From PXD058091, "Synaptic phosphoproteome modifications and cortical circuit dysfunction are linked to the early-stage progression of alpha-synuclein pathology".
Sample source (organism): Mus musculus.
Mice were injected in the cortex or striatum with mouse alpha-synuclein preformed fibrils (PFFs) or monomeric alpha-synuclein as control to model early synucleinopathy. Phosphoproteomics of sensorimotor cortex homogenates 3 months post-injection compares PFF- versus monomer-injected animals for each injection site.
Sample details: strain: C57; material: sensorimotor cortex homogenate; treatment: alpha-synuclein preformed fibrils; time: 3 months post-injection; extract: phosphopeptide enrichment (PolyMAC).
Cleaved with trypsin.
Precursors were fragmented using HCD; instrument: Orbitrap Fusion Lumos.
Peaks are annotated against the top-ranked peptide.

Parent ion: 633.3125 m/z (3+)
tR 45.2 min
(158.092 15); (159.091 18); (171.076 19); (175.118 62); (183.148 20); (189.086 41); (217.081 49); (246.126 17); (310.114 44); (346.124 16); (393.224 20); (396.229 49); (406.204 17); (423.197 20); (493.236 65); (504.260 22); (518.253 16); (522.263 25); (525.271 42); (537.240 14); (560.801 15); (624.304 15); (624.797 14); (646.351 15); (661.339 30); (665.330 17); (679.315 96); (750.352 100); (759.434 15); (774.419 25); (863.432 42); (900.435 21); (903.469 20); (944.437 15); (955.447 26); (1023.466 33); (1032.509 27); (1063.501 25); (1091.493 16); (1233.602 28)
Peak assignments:
* 158.092 = y(1)-NH3+
* 159.091 = W immonium
* 175.118 = y(1)+
* 310.114 = b(3)+
* 406.204 = y(4)+
* 423.197 = b(4)+
* 493.236 = y(5)+
* 518.253 = b(9)++
* 537.240 = b(5)+
* 665.330 = b(6)+
* 679.315 = y(6)+
* 750.352 = y(7)+
* 863.432 = y(8)+
* 1023.466 = y(9)+
* 1233.602 = y(11)+
Peptide: DGHLNKPIC(+57.02)IAWSSSGR
Est. probability: 0.90
Modifications: carbamidomethylation on C9
Elemental formula: C81H128N26O25S
Matched intensity: 50%
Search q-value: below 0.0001
Protein's organism: Mus musculus
Precursor neutral mass: 1896.916 Da
Order not shown by the fragments: D1-H3, P7-I8, S14-G16